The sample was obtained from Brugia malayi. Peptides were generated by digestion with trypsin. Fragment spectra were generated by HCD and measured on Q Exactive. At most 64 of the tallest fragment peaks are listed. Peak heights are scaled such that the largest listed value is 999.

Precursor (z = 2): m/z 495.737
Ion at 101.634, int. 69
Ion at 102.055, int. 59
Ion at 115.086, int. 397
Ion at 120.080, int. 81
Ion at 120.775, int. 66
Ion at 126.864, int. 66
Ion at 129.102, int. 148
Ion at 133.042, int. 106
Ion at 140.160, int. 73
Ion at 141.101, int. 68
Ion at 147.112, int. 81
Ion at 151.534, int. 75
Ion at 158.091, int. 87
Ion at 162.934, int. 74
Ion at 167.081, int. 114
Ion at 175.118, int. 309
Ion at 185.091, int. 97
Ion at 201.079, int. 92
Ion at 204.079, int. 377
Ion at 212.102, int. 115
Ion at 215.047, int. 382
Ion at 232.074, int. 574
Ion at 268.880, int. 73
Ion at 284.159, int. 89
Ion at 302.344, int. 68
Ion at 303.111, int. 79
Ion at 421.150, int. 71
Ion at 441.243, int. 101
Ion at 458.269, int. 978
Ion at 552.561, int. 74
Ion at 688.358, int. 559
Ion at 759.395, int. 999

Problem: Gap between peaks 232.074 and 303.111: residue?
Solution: The match is alanine (A): gap 71.037, residue mass 71.037.

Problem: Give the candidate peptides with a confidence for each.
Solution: AC(cam)ATEPSVR, 0.95

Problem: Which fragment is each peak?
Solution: 175.12 [y1+ +R]; 458.27 [y4+ +PSV]; 688.36 [y6+ +TE]; 759.40 [y7+ +A]; 232.07 [b2+ +AC(cam)]; 303.11 [b3+ +A]; 158.09 [y1-NH3+]; 441.24 [y4-NH3+]; 204.08 [a2+]; 167.08 [int(PS-H2O)]; 185.09 [int(PS)]; 284.16 [int(PSV)]; 102.06 [imm. E]; 133.04 [imm. C(cam)]